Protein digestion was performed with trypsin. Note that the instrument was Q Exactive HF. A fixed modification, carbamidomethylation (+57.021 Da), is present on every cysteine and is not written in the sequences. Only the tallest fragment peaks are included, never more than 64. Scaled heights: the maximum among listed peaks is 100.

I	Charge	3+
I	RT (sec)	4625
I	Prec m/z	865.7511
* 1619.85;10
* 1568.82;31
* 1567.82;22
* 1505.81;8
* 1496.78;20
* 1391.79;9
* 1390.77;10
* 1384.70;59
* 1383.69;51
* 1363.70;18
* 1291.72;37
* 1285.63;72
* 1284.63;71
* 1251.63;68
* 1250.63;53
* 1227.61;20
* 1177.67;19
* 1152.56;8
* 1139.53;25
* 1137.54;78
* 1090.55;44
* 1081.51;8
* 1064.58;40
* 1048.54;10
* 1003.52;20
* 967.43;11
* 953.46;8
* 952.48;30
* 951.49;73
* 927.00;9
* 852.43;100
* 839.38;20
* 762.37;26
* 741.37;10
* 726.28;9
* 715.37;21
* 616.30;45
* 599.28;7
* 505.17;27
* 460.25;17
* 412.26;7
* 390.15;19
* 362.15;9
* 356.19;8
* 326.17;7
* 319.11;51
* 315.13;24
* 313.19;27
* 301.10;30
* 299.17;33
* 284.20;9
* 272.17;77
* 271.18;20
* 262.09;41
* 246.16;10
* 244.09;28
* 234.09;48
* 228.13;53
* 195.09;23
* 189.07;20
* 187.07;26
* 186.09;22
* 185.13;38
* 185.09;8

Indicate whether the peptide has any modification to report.
The answer is no.

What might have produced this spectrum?
CTGADAEGTLNDVNLLVHVSQEPR (0.99)

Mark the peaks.
a2 = 234.09 | int. GAD = 244.09 | b2 = 262.09 | y2 = 272.17 | b3-18 = 301.10 | int. GADA = 315.13 | b3 = 319.11 | a4 = 362.15 | b4 = 390.15 | b5 = 505.17 | y5-17 = 599.28 | y5 = 616.30 | y6 = 715.37 | y7 = 852.43 | y8 = 951.49 | y9 = 1064.58 | y10 = 1177.67 | y11 = 1291.72 | y12 = 1390.77 | y13 = 1505.81 | y14 = 1619.85